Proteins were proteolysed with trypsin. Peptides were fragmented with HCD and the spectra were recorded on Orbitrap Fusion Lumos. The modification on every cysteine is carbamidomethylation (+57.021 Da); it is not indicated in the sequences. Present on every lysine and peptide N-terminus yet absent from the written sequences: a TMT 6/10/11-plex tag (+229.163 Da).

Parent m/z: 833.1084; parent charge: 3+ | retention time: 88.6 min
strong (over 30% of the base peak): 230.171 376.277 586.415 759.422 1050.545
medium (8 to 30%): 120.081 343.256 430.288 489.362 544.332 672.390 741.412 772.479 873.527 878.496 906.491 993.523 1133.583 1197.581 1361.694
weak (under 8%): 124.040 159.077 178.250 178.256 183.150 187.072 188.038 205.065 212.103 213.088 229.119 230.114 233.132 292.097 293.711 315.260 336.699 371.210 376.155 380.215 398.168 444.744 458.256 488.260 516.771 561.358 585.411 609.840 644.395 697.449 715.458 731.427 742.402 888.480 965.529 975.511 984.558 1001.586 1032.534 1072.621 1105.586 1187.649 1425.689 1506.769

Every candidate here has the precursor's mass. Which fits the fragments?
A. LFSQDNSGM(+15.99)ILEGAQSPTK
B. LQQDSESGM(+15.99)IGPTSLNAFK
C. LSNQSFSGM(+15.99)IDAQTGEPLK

(C)
Per candidate, the matched b and y ions number 2 for A, 2 for B and 20 for C.

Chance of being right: 99%
Annotated peaks:
586.42  y3+
376.28  y1+
759.42  b5+
1050.55  b8+
230.17  tag ion
772.48  y5+
672.39  b4+
906.49  b6+
873.53  y6+
993.52  b7+
489.36  y2+
1197.58  b9+
878.50  a6+
741.41  b5-H2O+
1133.58  b9-CH4SO+
120.08  immonium F
343.26  b1+
544.33  b3+
1361.69  b11-CH4SO+
430.29  b2+
644.40  a4+
715.46  y4+
731.43  a5+
888.48  b6-H2O+
1032.53  b8-H2O+
205.07  GM(+15.99) internal
187.07  DA internal
159.08  TG internal
292.10  SGM(+15.99) internal
975.51  b7-H2O+
965.53  a7+
376.16  M(+15.99)ID internal
1425.69  b11+
1001.59  y7+
212.10  QT-H2O internal
293.71  y3++
229.12  ID internal
984.56  y7-NH3+
697.45  y4-H2O+
315.26  a1+
230.11  QT internal
1187.65  y9+
742.40  b5-NH3+
1072.62  y8+